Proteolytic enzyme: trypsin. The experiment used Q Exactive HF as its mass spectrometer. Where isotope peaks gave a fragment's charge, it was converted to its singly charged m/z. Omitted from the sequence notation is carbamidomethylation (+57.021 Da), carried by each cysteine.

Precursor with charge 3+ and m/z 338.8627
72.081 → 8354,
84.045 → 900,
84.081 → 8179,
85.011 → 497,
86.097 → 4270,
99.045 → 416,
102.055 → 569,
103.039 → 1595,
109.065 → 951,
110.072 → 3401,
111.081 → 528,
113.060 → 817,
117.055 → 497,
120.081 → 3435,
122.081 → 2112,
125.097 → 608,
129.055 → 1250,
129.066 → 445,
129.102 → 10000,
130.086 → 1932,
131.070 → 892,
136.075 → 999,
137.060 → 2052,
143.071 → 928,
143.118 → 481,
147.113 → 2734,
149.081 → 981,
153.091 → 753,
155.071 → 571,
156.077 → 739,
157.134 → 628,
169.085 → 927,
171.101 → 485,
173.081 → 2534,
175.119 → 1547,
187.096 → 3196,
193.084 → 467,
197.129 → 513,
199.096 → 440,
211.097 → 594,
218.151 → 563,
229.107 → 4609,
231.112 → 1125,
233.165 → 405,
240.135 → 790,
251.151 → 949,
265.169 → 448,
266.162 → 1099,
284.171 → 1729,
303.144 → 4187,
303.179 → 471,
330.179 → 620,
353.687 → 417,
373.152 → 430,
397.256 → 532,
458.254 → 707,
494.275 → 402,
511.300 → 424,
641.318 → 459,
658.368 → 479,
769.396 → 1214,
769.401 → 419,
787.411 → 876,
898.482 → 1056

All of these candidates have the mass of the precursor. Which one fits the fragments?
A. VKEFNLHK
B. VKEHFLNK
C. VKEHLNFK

A, that is, VKEFNLHK.

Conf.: almost certain
Labelled peaks:
  147.113 y1
  284.171 y2
  397.256 y3
  511.300 y4
  658.368 y5
  787.411 y6
  458.254 y7 2+
  129.102 y1-H2O
  130.086 y1-NH3
  266.162 y2-H2O
  494.275 y4-NH3
  769.401 y6-H2O
  898.482 y7-NH3
  72.081 Imm-V
  84.045 Imm-E-H2O
  84.081 Imm-K-NH3
  86.097 Imm-L/I
  102.055 Imm-E
  110.072 Imm-H
  120.081 Imm-F